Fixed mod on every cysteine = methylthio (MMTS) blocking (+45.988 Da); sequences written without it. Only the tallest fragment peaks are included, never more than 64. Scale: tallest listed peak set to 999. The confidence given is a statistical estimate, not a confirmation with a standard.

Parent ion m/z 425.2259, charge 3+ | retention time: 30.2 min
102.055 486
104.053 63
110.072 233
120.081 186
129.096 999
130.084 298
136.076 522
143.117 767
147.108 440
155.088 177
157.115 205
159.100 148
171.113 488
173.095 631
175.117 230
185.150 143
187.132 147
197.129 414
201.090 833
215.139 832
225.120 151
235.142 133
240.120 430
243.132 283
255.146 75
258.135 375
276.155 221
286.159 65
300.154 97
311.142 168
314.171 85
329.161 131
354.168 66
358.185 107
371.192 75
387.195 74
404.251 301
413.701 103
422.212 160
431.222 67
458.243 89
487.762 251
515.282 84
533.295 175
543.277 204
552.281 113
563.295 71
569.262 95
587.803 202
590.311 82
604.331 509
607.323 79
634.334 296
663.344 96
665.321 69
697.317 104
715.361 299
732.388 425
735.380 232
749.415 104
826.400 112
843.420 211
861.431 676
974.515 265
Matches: {"VAEIEQAEKEK": "99%"}
PTMs: none
Elemental formula: C54H92N14O21
Mass error: -0.2 ppm
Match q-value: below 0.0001
Taxon: Gallus gallus
Residues whose order the peaks leave open: E10-K11
Marked peaks: 276.16 is y(2), 404.25 is y(3), 533.30 is y(4), 604.33 is y(5), 732.39 is y(6), 861.43 is y(7), 431.22 is y(7)++, 974.52 is y(8), 487.76 is y(8)++, 552.28 is y(9)++, 587.80 is y(10)++, 171.11 is b(2), 300.15 is b(3), 130.08 is y(1)-NH3, 515.28 is y(4)-H2O, 715.36 is y(6)-NH3, 358.19 is y(6)-NH3++, 843.42 is y(7)-H2O, 422.21 is y(7)-H2O++, 543.28 is y(9)-H2O++, 143.12 is a(2), 314.17 is internal AEI, 371.19 is internal IEQ, 102.06 is imm E

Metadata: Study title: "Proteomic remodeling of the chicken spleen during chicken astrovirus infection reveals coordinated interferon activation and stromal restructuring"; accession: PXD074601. Sample organism: Gallus gallus. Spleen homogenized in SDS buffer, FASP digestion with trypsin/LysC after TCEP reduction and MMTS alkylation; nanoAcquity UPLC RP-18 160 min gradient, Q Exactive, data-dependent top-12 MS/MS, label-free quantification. Sample conditions: strain: specific-pathogen-free White Leghorn; material: spleen; time: 4 days post-infection. Digestion: trypsin. Which instrument? Q Exactive.